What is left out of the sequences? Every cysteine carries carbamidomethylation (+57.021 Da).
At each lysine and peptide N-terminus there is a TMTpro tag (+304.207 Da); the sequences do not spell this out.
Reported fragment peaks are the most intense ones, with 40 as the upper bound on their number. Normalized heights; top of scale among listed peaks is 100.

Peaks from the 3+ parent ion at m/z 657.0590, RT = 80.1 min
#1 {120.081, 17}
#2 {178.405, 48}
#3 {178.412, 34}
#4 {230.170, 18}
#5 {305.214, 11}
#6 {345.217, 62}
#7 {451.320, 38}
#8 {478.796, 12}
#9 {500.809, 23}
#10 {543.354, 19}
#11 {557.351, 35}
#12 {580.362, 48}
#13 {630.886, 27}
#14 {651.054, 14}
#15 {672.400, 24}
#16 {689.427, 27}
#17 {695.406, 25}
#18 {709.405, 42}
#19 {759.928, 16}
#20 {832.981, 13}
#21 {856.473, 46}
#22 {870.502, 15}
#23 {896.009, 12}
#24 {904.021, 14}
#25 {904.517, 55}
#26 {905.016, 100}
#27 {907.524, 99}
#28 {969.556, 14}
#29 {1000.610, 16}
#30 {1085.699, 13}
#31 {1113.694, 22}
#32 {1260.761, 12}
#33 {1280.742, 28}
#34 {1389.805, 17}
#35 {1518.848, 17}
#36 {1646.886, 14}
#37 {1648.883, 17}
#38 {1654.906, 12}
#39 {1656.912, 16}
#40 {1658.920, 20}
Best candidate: IRDPLTLFEEK (prob. 0.99)
Chemical formula: C78[13C]14H151N17[15N]4O25
Precursor error: +0.5 ppm
Intensity explained: 53%
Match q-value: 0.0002
Observed mass: 1968.155 Da
Cleavage: one end was not made by the enzyme
Residues whose order the peaks leave open: I1-D3, P4-T6
Marked peaks:
#1 {120.081, 17} (F immonium)
#2 {178.405, 48} (n/a)
#3 {178.412, 34} (n/a)
#4 {230.170, 18} (n/a)
#5 {305.214, 11} (tag ion)
#6 {345.217, 62} (b3++)
#7 {451.320, 38} (y1)
#8 {478.796, 12} (n/a)
#9 {500.809, 23} (b6++)
#10 {543.354, 19} (n/a)
#11 {557.351, 35} (b7++)
#12 {580.362, 48} (y2)
#13 {630.886, 27} (b8++)
#14 {651.054, 14} (precursor-H2O+++)
#15 {672.400, 24} (b3-NH3)
#16 {689.427, 27} (b3)
#17 {695.406, 25} (b9++)
#18 {709.405, 42} (y3)
#19 {759.928, 16} (b10++)
#20 {832.981, 13} (n/a)
#21 {856.473, 46} (y4)
#22 {870.502, 15} (n/a)
#23 {896.009, 12} (n/a)
#24 {904.021, 14} (n/a)
#25 {904.517, 55} (n/a)
#26 {905.016, 100} (n/a)
#27 {907.524, 99} (n/a)
#28 {969.556, 14} (y5)
#29 {1000.610, 16} (b6)
#30 {1085.699, 13} (a7)
#31 {1113.694, 22} (b7)
#32 {1260.761, 12} (b8)
#33 {1280.742, 28} (y8)
#34 {1389.805, 17} (b9)
#35 {1518.848, 17} (b10)
#36 {1646.886, 14} (n/a)
#37 {1648.883, 17} (n/a)
#38 {1654.906, 12} (n/a)
#39 {1656.912, 16} (n/a)
#40 {1658.920, 20} (n/a)

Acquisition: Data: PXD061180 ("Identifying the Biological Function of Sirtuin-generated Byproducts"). This one is from Homo sapiens. The sample: strain: HCT116; material: cell lysate; extract: soluble fraction after 48-58 °C heat gradient; multiplexed treatments: water control, O-acetyl-ADP-ribose, ADP-ribose, nicotinamide, NAD, AMP (1 mM each). Digestion enzyme: trypsin. Acquisition details: instrument Orbitrap Fusion Lumos, fragmentation HCD.